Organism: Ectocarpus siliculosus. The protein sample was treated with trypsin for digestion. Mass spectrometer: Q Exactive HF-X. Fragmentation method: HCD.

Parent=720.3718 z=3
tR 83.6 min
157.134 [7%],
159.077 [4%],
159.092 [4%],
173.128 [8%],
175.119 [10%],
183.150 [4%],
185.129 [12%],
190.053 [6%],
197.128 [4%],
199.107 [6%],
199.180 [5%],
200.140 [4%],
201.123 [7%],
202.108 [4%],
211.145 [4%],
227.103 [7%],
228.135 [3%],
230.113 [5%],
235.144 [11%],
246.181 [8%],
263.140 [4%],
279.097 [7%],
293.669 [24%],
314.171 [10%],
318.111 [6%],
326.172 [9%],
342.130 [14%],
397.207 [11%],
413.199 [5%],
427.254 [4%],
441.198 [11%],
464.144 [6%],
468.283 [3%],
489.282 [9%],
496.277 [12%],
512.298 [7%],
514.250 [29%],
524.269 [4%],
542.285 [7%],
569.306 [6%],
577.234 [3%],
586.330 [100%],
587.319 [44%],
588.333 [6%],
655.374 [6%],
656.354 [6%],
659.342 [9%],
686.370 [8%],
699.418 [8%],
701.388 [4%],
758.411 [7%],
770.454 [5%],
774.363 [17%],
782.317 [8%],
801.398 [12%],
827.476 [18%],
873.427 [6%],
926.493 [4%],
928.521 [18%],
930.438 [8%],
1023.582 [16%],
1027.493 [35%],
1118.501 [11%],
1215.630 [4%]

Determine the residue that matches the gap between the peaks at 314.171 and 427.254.
The observed gap, 113.083, agrees with the residue mass of leucine or isoleucine (L/I), 113.084.

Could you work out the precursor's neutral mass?
Neutral mass: 2158.094 Da; formula: (m/z − 1.00728) × 3.

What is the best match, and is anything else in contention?
LAELDLSM[Oxidation]NDLTGAIPGGLSR, 99%

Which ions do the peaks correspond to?
157.134: a2 | 159.077: TG internal | 173.128: LS-CO internal | 175.119: y1 | 183.150: IP-CO internal | 185.129: b2 | 201.123: LS internal | 211.145: IP internal | 228.135: GGL internal | 230.113: TGA internal | 293.669: y6^2 | 314.171: b3 | 427.254: b4 | 464.144: SM[Oxidation]ND internal | 489.282: y5 | 512.298: y11-H2O^2 | 524.269: b5-H2O | 542.285: b5 | 569.306: y6-NH3 | 586.330: y6 | 655.374: b6 | 699.418: y7 | 770.454: y8 | 827.476: y9 | 928.521: y10 | 1118.501: b10

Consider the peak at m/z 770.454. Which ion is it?
The ion y8 accounts for m/z 770.454: the last 8 residues (AIPGGLSR), charge 1+.

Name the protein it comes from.
Leucine Rich Repeat Protein Kinase (LRR-PK, D7FM46), residues 561 to 581.

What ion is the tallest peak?
At m/z 586.330: y6, corresponding to the last 6 residues (PGGLSR), charge 1+.